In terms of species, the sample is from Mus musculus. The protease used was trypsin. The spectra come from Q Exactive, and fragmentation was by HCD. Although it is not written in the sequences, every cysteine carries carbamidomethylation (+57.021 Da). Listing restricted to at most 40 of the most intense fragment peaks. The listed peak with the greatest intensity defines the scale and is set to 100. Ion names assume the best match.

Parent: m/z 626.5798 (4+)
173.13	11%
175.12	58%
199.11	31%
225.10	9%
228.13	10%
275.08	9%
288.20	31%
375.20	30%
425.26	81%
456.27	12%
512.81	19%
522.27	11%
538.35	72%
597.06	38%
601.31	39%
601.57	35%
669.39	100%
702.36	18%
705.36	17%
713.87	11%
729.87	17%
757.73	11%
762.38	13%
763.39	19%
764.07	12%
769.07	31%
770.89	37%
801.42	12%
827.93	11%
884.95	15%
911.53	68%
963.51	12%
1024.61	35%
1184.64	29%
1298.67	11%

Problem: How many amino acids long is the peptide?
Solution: It contains 20 residues.

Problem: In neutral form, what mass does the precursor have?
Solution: 2502.290 Da, found by subtracting 1.00728 from the m/z and multiplying the difference by 4.

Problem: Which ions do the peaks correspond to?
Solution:
- 175.12: y1
- 288.20: y2
- 425.26: y3
- 538.35: y4
- 669.39: y5
- 911.53: y6
- 456.27: y6 2+
- 1024.61: y7
- 512.81: y7 2+
- 1184.64: y8
- 1298.67: y9
- 713.87: y10 2+
- 770.89: y11 2+
- 702.36: y16 3+
- 769.07: y18 3+
- 801.42: y19 3+
- 601.31: y19 4+
- 199.11: b2
- 963.51: b9
- 705.36: y10-NH3 2+
- 762.38: y11-NH3 2+
- 225.10: int. SH
- 228.13: int. LN
- 275.08: int. NC
- 601.57: y19 4+ isotope

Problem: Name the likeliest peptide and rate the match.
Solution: TPSLSHLNLNQNCLK(gg)MLHIR, probability 99%